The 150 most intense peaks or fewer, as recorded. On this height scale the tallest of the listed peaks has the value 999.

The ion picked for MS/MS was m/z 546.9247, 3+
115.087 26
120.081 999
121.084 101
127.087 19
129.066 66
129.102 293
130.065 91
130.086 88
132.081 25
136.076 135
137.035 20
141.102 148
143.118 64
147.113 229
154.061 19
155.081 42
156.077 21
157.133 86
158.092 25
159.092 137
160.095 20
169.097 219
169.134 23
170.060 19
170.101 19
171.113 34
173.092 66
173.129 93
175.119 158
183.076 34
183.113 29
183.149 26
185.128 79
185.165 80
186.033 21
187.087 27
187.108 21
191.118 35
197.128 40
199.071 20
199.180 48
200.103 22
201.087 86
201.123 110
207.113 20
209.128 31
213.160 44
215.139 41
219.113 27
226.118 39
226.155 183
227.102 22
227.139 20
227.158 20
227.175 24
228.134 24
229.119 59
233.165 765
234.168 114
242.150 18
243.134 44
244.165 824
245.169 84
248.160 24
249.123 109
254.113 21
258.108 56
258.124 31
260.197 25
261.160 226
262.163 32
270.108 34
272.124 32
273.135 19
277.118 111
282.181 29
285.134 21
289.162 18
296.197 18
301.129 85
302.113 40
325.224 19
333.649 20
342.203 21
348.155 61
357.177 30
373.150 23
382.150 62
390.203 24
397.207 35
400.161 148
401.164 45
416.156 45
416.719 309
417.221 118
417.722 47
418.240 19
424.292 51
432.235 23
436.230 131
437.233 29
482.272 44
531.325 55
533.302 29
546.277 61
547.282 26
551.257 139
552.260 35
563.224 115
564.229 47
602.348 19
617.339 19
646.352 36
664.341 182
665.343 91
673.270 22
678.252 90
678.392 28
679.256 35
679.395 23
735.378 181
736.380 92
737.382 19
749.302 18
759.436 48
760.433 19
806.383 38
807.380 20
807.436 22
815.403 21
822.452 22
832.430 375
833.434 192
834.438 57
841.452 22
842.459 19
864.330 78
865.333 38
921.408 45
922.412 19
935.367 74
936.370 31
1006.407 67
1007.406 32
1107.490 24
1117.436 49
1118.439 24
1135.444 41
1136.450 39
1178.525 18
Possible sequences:
1) LFEAAWDYHFDPK | very strong
Mods: none | Elemental formula: C80H103N17O21 | Calculated monoisotopic mass: 1637.7514 Da | Explained intensity: 44% | From protein: Transcriptional regulator, response regulator (VSAL_II0723, B6ERZ3) | Residues: 176-188
Marked peaks:
mz,ion
147.113,y1
244.165,y2
806.383,y6
921.408,y7
1107.490,y8
1178.525,y9
261.160,b2
390.203,b3
129.102,y1-H2O
130.086,y1-NH3
226.155,y2-H2O
227.139,y2-NH3
233.165,a2
254.113,EAA-H2O internal
272.124,EAA internal
348.155,FEA internal
373.150,AWD internal
400.161,HFD internal
416.156,DYH internal
563.224,DYHF internal
120.081,immonium F
136.076,immonium Y
159.092,immonium W
121.084,immonium F 13C
160.095,immonium W 13C
227.158,y2-H2O 13C
234.168,a2 13C
245.169,y2 13C
262.163,b2 13C
401.164,HFD internal 13C
564.229,DYHF internal 13C
807.380,y6 13C
922.412,y7 13C
Probable co-eluting peptide: IFPAIDFNR/2 at m/z 546.80, with y1 175.119, y2 289.162, y3 436.230, y4 551.257, y5 664.341, y6 735.378, y7 832.430

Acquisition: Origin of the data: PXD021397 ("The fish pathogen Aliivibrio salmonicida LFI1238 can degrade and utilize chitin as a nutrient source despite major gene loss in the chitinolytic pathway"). The sample is from Aliivibrio salmonicida LFI1238. Sample conditions: strain: LFI1238; medium: minimal medium with 1% beta-chitin as sole carbon source; time: mid-exponential phase. Proteins were proteolysed with trypsin. Recorded with HCD fragmentation (instrument: Q Exactive).